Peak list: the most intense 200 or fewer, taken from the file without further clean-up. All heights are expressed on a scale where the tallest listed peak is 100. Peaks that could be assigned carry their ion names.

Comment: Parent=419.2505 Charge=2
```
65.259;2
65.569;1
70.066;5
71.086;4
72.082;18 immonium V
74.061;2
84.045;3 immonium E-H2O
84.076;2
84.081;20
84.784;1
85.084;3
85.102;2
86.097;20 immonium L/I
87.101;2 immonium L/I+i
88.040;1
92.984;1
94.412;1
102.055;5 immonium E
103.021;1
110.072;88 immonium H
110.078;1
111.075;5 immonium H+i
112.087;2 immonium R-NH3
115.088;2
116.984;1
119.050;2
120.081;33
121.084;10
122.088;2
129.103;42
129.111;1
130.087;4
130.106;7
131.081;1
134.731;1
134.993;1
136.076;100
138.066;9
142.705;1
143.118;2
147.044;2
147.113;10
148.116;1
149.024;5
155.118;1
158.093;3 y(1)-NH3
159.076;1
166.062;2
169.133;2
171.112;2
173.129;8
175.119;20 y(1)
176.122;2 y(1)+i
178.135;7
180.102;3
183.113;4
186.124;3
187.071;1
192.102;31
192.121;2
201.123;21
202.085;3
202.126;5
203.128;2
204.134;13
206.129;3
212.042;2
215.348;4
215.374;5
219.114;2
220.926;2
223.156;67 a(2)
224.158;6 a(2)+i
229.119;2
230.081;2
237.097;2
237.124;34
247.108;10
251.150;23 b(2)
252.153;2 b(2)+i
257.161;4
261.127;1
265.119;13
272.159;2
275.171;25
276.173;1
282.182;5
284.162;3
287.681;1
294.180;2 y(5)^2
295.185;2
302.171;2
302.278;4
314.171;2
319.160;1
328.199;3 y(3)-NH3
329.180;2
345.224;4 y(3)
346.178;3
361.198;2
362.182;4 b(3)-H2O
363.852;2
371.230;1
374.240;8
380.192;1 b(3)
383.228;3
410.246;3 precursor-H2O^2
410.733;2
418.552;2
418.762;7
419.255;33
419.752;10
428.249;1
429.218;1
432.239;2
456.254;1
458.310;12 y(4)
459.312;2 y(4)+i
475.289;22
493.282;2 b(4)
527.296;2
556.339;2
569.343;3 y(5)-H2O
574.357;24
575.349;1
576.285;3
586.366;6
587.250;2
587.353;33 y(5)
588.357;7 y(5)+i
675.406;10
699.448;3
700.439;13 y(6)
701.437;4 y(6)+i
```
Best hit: HIELVAR
Estimated confidence: fairly high, 95%
Runners-up: none found
Modified residues: none
Formula: C37H64N12O10
Precursor error: -0.5 ppm
Share of listed intensity explained: 34%
Cleavages seen: 5 of 6
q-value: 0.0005
Protein: mannitol 2-dehydrogenase (Esi_0135_0010, D7FJL9)
Species: Ectocarpus siliculosus
Precursor neutral mass: 836.486 Da
Specificity: one end was not made by the enzyme

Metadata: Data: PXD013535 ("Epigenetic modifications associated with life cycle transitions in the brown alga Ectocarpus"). Biological source: Ectocarpus siliculosus. Recorded for this sample: strain: Ec32; material: histones from isolated nuclei; extract: acid-extracted histones, SDS-PAGE gel band, protease digest. The peptides result from digestion with trypsin. The instrument was Q Exactive HF-X, and the fragmentation method was HCD.